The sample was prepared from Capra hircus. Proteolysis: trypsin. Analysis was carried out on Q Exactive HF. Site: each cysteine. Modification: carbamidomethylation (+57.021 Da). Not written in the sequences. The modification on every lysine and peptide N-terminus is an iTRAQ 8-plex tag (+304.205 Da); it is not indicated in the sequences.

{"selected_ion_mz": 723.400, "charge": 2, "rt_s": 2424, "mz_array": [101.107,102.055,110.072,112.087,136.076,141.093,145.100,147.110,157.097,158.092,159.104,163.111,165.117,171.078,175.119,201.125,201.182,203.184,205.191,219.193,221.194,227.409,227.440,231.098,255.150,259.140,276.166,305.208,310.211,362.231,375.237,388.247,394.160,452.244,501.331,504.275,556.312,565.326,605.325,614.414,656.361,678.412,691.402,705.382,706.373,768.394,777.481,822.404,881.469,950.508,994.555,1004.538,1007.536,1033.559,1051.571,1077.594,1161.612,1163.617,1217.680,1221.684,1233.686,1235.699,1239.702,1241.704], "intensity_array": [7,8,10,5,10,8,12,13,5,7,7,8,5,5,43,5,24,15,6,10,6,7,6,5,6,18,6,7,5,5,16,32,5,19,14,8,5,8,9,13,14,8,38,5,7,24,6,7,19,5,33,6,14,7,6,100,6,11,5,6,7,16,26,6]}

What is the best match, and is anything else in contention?
1) M[+15.9949]LLYTEVTR, confident

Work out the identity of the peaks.
102.055 immonium E
112.087 immonium R-NH3
136.076 immonium Y
158.092 y1-NH3
175.119 y1
259.140 y2-NH3
276.166 y2
375.237 y3
394.160 YTE internal
452.244 b1
501.331 b2-CH4SO
504.275 y4
565.326 b2
605.325 y5
614.414 b3-CH4SO
678.412 b3
691.402 p-CH4SO^2
768.394 y6
777.481 b4-CH4SO
881.469 y7
994.555 y8

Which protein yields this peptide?
Rab GDP dissociation inhibitor (GDI1, A0A452E7R8), residues 82 to 90.

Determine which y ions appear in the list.
y1, y2, y3, y4, y5, y6, y7 and y8.